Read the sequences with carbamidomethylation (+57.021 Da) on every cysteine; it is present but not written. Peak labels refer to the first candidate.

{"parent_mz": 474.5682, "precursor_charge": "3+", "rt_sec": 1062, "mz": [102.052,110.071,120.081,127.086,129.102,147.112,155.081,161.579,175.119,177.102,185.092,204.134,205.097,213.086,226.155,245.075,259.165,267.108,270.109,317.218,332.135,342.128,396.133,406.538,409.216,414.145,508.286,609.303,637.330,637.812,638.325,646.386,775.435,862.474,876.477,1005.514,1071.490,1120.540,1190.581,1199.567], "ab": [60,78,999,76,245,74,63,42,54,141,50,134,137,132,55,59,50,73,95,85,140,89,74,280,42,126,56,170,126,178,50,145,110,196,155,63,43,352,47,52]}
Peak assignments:
120.081,immonium F
127.086,int(GP-CO)
129.102,y1-H2O
147.112,y1
155.081,int(GP)
177.102,a2
185.092,int(PD-CO)
204.134,y2
205.097,b2
213.086,int(PD)
245.075,int(DE)
270.109,int(GPD)
317.218,y3
342.128,int(PDE)
406.538,y11³⁺
609.303,y11²⁺
637.812,y12²⁺
646.386,y6
775.435,y7
876.477,y8
1005.514,y9
1120.540,y10
Plausible peptides:
1. FGPDETESNKLGK (prob. 0.99)
Modifications: none | Molecular formula: C61H96N16O23 | Monoisotopic mass: 1420.6834 Da | Error: -0.5 ppm | Bonds covered: 10 of 12 | From protein: Phosphoketolase (SMACR_06396, A0A8S8ZI62) | Location: 436-448 | Taxon: Sordaria macrospora | Observed mass: 1420.683 Da

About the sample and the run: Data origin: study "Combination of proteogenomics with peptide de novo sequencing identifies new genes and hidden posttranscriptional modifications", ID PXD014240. Sample source (organism): Sordaria macrospora. The sample: strain: R19027 (wild type); genotype: wild type; genome: PRJNA391581; material: mycelium; time: 7 days; medium: BMM liquid medium; method: trypsin digestion, pH 8. Proteolysis: trypsin.